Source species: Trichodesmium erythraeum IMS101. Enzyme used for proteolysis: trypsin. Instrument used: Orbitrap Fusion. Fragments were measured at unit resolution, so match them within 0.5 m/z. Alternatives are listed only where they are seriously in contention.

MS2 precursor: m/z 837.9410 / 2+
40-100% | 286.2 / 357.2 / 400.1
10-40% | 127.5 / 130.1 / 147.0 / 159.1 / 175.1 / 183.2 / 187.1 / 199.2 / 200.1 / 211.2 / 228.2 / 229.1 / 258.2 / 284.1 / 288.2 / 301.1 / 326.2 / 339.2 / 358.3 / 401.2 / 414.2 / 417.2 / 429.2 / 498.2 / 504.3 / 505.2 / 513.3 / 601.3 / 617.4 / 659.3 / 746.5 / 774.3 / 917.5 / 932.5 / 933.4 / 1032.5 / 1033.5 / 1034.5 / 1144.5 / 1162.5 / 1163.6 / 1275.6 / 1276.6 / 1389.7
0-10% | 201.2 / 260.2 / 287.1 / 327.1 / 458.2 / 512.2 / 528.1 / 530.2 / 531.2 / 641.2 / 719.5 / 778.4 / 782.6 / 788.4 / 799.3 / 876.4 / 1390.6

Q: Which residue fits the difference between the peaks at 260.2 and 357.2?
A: For a gap of 97.0, the match is proline (P), with residue mass 97.1.

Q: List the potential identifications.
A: VWNLETGEELFPLK
How sure: almost certain
Other contenders: none close

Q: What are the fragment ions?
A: y1 (147.0); y2 (260.2); y3 (357.2); y4 (504.3); y5 (617.4); y6 (746.5); y8 (932.5); y9 (1033.5); y10 (1162.5); y11 (1275.6); y12 (1389.7); y13++ (788.4); b2 (286.2); b3 (400.1); b4 (513.3); y3-H2O (339.2); a2 (258.2); Imm-W (159.1); y3 isotope (358.3); b3 isotope (401.2); y4 isotope (505.2); y8 isotope (933.4); y9 isotope (1034.5); y10 isotope (1163.6); y11 isotope (1276.6); y12 isotope (1390.6)

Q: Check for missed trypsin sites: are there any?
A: None were missed.

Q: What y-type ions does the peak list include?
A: y1, y2, y3, y4, y5, y6, y8, y9, y10, y11, y12 and y13.

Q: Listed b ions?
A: b2, b3 and b4.

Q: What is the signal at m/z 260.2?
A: m/z: 260.2 | Ion: y2 | Description: the last 2 residues (LK), charge 1+